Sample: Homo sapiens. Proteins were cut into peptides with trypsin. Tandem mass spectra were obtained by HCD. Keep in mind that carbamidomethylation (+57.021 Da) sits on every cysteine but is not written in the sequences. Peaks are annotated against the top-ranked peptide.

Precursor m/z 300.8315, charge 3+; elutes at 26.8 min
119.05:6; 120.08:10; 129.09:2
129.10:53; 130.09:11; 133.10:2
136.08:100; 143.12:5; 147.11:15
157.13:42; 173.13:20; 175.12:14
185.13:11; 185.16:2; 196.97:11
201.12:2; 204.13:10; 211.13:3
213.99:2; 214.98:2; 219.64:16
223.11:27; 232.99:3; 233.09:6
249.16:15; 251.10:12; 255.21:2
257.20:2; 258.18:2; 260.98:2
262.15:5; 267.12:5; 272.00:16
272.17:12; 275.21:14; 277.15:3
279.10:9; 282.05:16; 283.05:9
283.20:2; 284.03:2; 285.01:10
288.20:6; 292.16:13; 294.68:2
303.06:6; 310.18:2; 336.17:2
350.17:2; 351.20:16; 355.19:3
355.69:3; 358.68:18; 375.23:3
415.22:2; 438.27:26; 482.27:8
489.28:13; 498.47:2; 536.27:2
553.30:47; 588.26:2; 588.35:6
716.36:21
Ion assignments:
mz,ion
147.11,y1
275.21,y2
438.27,y3
219.64,y3²⁺
553.30,y4
277.15,y4²⁺
716.36,y5
358.68,y5²⁺
415.22,y6²⁺
185.13,b2
129.10,y1-H2O
130.09,y1-NH3
257.20,y2-H2O
258.18,y2-NH3
211.13,y3-NH3²⁺
536.27,y4-NH3
350.17,y5-NH3²⁺
157.13,a2
251.10,internal YD-CO
279.10,internal YD
292.16,internal YK
136.08,imm. Y
ID: ALYDYKK - 99%
Modifications: none | Molecular formula: C43H65N9O12 | Monoisotopic mass: 899.4753 Da | Protein match: Phosphatidylinositol 3-kinase regulatory subunit alpha (PIK3R1, P27986) | Protein positions: 10-16 | Observed mass: 899.473 Da